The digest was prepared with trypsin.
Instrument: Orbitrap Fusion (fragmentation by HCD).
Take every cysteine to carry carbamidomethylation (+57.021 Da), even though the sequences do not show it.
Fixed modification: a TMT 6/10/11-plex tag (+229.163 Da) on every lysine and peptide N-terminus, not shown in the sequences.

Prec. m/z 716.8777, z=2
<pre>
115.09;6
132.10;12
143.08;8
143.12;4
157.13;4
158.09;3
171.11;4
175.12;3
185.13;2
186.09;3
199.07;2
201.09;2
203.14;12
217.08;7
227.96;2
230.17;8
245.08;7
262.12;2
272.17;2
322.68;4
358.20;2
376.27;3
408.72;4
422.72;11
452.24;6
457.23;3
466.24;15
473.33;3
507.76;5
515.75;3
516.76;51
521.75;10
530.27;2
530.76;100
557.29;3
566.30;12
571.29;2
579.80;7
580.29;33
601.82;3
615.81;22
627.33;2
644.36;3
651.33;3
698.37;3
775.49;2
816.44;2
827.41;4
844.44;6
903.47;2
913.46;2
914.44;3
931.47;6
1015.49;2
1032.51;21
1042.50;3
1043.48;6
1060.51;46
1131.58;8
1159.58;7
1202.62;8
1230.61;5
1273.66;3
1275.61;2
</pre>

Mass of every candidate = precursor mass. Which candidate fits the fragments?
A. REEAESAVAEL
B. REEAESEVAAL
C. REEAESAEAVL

B: REEAESEVAAL.

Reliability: almost certain
Identified fragments: 132.10 y(1)+, 203.14 y(2)+, 644.36 b(3)+, 844.44 b(5)+, 422.72 b(5)++, 931.47 b(6)+, 466.24 b(6)++, 1060.51 b(7)+, 530.76 b(7)++, 1159.58 b(8)+, 580.29 b(8)++, 1230.61 b(9)+, 615.81 b(9)++, 651.33 b(10)++, 185.13 y(2)-H2O+, 627.33 b(3)-NH3+, 698.37 b(4)-NH3+, 827.41 b(5)-NH3+, 913.46 b(6)-H2O+, 914.44 b(6)-NH3+, 457.23 b(6)-H2O++, 1042.50 b(7)-H2O+, 1043.48 b(7)-NH3+, 521.75 b(7)-H2O++, 571.29 b(8)-H2O++, 816.44 a(5)+, 903.47 a(6)+, 1032.51 a(7)+, 1131.58 a(8)+, 1202.62 a(9)+, 115.09 int. AA-CO, 143.08 int. AA, 143.12 int. VA-CO, 171.11 int. VA, 199.07 int. ES-H2O, 201.09 int. EA, 217.08 int. ES, 230.17 tag ion